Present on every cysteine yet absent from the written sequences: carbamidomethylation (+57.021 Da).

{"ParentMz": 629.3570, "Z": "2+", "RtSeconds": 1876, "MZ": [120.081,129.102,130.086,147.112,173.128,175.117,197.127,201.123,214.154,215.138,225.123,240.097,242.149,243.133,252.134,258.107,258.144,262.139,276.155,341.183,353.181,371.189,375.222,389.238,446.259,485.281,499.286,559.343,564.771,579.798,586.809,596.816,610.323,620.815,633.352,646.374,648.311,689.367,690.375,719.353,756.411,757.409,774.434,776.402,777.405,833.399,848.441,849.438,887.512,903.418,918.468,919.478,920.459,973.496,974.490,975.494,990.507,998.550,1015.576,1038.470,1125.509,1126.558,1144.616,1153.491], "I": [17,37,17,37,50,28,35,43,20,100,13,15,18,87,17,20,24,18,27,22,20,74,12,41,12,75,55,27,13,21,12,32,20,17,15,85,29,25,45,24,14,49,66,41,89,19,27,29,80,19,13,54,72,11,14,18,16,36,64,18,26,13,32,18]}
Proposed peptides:
- IEQLQSGIIEK - 0.99
PTMs: none
Elemental formula: C55H96N14O19
Calculated monoisotopic mass: 1256.6976 Da
Error: +1.5 ppm
Bonds covered: 9 of 10
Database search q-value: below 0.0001
Protein match: Protein-lysine N-methyltransferase M142.8 (M142.8, Q5WRN3)
Taxon: Caenorhabditis elegans
Neutral mass: 1256.699 Da
Residues whose order the peaks leave open: G7-I8
Marked peaks: 129.10 = y1-18, 130.09 = y1-17, 147.11 = y1, 214.15 = int. QL-28, 215.14 = a2, 225.12 = b2-18, 240.10 = int. EQ-18, 242.15 = int. QL, 243.13 = b2, 258.11 = int. EQ, 258.14 = y2-18, 276.16 = y2, 353.18 = b3-18, 371.19 = b3, 389.24 = y3, 499.29 = y9-18^2, 559.34 = y5, 646.37 = y6, 757.41 = y7-17, 774.43 = y7, 887.51 = y8, 998.55 = y9-17, 1015.58 = y9, 1144.62 = y10

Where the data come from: Sample: Caenorhabditis elegans. Conditions of this sample: material: embryos; treatment: heat stress (26 °C); extract: GFP-Trap immunoprecipitation. Peptides were produced with trypsin as the protease. The measurements used Orbitrap Exploris 480 as the mass spectrometer and HCD for fragmentation.